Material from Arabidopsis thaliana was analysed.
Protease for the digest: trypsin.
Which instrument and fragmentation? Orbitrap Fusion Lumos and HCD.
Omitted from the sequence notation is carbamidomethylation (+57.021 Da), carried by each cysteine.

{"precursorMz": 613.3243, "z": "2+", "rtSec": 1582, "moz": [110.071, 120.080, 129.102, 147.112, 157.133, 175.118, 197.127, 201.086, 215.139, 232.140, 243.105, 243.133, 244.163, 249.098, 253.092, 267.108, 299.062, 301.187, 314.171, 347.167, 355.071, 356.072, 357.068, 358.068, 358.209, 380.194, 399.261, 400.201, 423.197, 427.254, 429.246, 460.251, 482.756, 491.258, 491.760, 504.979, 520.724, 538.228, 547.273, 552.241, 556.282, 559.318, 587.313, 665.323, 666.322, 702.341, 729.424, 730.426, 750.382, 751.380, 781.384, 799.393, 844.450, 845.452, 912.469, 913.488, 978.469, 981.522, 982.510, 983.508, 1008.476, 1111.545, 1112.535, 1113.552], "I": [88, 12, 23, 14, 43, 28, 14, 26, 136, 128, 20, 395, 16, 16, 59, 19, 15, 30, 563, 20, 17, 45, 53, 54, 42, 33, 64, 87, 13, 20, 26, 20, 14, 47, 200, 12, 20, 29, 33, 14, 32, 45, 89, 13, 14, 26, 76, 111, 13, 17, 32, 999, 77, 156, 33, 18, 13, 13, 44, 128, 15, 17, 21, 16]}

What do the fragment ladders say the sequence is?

The precursor ion at m/z 613.3243 carries charge 2+, so its neutral mass is 1224.634 Da.

y-ion ladder, read starting at the C-terminus, from H2O plus a proton (19.018):
y1 147.112: +128.094 = K
y2 244.163: +97.051 = P
y3 301.187: +57.024 = G
y4 358.209: +57.022 = G
y5 429.246: +71.037 = A
y7 587.313: +158.067 = tentatively A + S, or G + T, order unknown
y8 702.341: +115.028 = D
y9 799.393: +97.052 = P
y10 912.469: +113.076 = L/I
y11 983.508: +71.039 = A
What remains between the final y ion and the whole peptide (MH+)? 242.13 = tentatively E + L/I, or K + N, order unknown

Start at 1.007 (a proton) and follow the b series from the N-terminus:
b2 243.133: +242.126 = tentatively E + L/I, or K + N, order unknown
b3 314.171: +71.038 = A
b4 427.254: +113.083 = L/I

From these steps alone: <242.126>ALPD<158.067>AGGPK. L = Leu or Ile.

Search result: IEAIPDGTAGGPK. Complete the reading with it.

242.126 Da is IE, whose residues add up to 242.127.
158.067 Da is GT, whose residues add up to 158.069.
The peptide's calculated mass is 1224.635 Da.

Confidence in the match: 99%
Marked peaks:
  147.112 y1
  244.163 y2
  301.187 y3
  358.209 y4
  429.246 y5
  587.313 y7
  702.341 y8
  799.393 y9
  400.201 y9 2+
  912.469 y10
  983.508 y11
  243.133 b2
  314.171 b3
  427.254 b4
  129.102 y1-H2O
  781.384 y9-H2O
  215.139 a2
  399.261 a4
  201.086 int(EA)